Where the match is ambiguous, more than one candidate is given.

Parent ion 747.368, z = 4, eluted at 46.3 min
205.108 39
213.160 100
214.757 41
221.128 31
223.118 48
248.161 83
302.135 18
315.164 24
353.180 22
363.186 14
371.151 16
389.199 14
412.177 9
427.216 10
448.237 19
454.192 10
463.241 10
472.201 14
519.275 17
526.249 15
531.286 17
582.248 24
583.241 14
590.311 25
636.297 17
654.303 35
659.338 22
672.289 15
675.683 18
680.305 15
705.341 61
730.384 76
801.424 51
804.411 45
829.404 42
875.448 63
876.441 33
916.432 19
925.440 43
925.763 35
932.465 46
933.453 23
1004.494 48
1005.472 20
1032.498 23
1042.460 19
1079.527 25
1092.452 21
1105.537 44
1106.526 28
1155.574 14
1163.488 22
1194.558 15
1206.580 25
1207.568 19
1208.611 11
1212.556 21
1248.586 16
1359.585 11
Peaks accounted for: y2 = 248.161; y3 = 363.186; y4 = 526.249; y5 = 654.303; y8 = 1042.460; y10 = 1212.556; y11 = 1359.585; y11^2+ = 680.305; y15^2+ = 916.432; y20^2+ = 1194.558; y24^3+ = 925.440; b2 = 213.160; b11 = 1155.574; y5-H2O = 636.297; int SAPP = 353.180; int DTPI = 427.216
Rank 1: VIMSAPPKDDTPIYVM(ox)GINHHQYDTK
Certainty: 0.90
Elemental formula: C132H204N34O41S2 | Theoretical neutral mass: 2985.4365 Da | Taxon: Plasmodium falciparum | Residues the ladder does not order: V1-I2, M3-P6, P7-T11, P12-V15, G17-I18, N19-H21, T25-K26
Likely co-fragmented peptide: ADRDESSPYAAM(ox)MAAQDVAAR [z=3] - y5 = 531.286; y6 = 659.338; y7 = 730.384; b10 = 1092.452; b11 = 1163.488

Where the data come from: The material is from Plasmodium falciparum 3D7. Sample details: strain: 3D7. Enzyme: trypsin. For these measurements the instrument was Q Exactive HF-X and fragmentation was done by HCD.